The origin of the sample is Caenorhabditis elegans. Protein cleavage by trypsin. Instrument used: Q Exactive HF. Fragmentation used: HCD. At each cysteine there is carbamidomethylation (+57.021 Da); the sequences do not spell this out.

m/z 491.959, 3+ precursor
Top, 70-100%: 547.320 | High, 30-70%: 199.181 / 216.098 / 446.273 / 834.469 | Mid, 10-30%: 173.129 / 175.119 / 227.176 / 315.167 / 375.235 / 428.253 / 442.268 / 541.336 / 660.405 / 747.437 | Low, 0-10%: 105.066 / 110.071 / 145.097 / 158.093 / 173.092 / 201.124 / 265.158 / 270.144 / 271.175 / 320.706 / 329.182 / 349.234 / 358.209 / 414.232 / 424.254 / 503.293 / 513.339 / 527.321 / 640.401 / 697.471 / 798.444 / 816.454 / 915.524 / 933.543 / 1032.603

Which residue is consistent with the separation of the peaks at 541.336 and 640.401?
They sit 99.065 apart, and that matches valine (V) (residue mass 99.068).

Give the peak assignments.
m/z 175.119: y1
m/z 375.235: y3
m/z 446.273: y4
m/z 547.320: y5
m/z 660.405: y6
m/z 747.437: y7
m/z 834.469: y8
m/z 933.543: y9
m/z 1032.603: y10
m/z 227.176: b2
m/z 442.268: b4
m/z 541.336: b5
m/z 640.401: b6
m/z 158.093: y1-NH3
m/z 271.175: y2-NH3
m/z 358.209: y3-NH3
m/z 265.158: y5-H2O++
m/z 816.454: y8-H2O
m/z 915.524: y9-H2O
m/z 424.254: b4-H2O
m/z 199.181: a2
m/z 513.339: a5
m/z 145.097: int. TA-CO
m/z 173.092: int. TA
m/z 173.129: int. IS-CO
m/z 201.124: int. IS
m/z 216.098: int. SQ
m/z 315.167: int. SQV
m/z 329.182: int. ISQ
m/z 414.232: int. SQVV
m/z 428.253: int. ISQV

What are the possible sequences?
IISQVVSSITASLR
Estimated confidence: 99%

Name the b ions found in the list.
b2, b4, b5 and b6.

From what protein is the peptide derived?
Tubulin alpha-2 chain (tba-2, P34690), residues 228 to 241; it is shared, with other genes numbering 3.